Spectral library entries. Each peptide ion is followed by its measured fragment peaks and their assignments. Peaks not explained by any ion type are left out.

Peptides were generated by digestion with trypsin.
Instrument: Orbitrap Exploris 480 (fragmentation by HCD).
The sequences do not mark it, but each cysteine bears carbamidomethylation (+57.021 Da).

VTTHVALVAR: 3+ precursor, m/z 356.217
173.129[1000] = a2
175.120[183] = y1
201.123[189] = b2
345.226[71] = y3
383.241[111] = y7++
529.347[223] = y5
628.414[233] = y6
Estimated confidence: 99%

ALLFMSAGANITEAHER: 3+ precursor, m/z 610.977
120.081[1000] = imm(F)
157.134[793] = a2
175.119[460] = y1
185.129[886] = b2
298.213[240] = b3
441.221[184] = y3
641.303[186] = y5
742.345[637] = y6
855.444[218] = y7
969.472[276] = y8
1097.528[286] = y10
1255.597[194] = y12
Estimated confidence: 99%

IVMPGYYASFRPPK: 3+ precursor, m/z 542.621
120.081[177] = imm(F)
129.102[281] = y1-H2O
136.076[700] = imm(Y)
147.114[97] = y1
155.082[355] = internal PG
185.165[1000] = a2
213.160[699] = b2
318.145[354] = internal PGY
341.218[165] = y3
428.224[151] = y11+++
481.207[107] = internal PGYY
593.308[94] = y10++
641.832[651] = y11++
644.389[133] = y5
707.353[131] = y12++
731.420[418] = y6
802.458[571] = y7
965.519[539] = y8
1128.576[133] = y9
1185.607[354] = y10
1282.656[110] = y11
Estimated confidence: 99%